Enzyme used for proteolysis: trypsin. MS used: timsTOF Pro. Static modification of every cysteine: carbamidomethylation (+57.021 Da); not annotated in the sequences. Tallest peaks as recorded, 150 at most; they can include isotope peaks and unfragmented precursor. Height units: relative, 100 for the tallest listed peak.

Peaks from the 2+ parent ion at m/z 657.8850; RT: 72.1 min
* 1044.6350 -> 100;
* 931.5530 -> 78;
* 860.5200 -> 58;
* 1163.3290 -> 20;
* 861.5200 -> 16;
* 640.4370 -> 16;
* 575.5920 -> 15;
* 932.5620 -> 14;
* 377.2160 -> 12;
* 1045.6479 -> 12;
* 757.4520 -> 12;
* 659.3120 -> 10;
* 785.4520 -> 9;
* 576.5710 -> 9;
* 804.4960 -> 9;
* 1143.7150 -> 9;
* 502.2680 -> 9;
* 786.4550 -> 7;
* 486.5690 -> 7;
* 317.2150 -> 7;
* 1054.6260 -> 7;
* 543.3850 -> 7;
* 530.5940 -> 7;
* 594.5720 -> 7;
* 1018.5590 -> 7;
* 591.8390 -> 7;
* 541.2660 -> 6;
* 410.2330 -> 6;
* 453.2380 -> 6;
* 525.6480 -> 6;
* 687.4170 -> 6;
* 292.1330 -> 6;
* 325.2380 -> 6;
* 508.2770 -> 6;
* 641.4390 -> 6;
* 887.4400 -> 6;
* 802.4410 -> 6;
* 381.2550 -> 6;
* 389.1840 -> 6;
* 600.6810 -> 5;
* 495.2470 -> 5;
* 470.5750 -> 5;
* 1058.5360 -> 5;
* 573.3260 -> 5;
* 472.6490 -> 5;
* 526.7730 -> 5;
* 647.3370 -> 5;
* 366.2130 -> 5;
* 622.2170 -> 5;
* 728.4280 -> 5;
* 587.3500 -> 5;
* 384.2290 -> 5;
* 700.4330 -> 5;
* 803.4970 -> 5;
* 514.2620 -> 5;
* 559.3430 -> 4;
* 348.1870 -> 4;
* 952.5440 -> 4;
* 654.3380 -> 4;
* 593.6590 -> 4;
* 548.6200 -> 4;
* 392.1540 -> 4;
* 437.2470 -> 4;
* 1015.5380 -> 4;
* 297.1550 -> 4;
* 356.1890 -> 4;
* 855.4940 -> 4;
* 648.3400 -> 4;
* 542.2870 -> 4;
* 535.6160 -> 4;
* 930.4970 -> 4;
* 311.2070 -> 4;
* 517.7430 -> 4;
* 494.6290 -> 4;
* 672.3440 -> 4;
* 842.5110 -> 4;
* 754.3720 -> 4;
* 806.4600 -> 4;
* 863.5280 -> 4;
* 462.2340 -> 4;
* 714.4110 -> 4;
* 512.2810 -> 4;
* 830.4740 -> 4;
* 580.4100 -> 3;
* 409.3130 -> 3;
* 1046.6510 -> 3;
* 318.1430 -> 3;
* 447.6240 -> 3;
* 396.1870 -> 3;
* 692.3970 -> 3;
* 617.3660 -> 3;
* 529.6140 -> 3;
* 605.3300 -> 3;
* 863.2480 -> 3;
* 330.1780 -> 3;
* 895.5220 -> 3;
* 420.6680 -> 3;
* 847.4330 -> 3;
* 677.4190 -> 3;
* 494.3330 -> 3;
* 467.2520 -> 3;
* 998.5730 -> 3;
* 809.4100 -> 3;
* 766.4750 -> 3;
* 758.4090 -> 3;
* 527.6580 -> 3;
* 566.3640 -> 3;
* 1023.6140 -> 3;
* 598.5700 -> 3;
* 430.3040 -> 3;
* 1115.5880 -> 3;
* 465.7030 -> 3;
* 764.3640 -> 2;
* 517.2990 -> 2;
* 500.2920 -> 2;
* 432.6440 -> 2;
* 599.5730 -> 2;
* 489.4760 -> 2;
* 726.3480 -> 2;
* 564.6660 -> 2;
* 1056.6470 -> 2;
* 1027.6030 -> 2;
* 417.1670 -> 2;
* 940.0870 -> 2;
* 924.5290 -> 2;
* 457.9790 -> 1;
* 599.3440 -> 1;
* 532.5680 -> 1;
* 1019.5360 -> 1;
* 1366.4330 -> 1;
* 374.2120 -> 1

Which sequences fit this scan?
NGVIAGYPLIGLK 99%

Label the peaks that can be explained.
- 317.22: y3
- 430.30: y4
- 543.39: y5
- 640.44: y6
- 803.50: y7
- 860.52: y8
- 931.55: y9
- 1044.64: y10
- 1143.72: y11
- 384.23: b4
- 512.28: b6
- 998.57: b10
- 1027.60: y10-NH3
- 366.21: b4-H2O
- 437.25: b5-H2O
- 495.25: b6-NH3
- 754.37: b8-H2O
- 318.14: internal-GYP
- 494.33: internal-PLIGL
- 641.44: y6+i
- 861.52: y8+i
- 932.56: y9+i

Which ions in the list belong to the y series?
y3, y4, y5, y6, y7, y8, y9, y10 and y11.

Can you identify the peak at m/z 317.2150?
The ion observed at m/z 317.2150 is y3. It represents the last 3 residues (GLK), charge 1+.

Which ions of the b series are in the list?
b4, b6 and b10.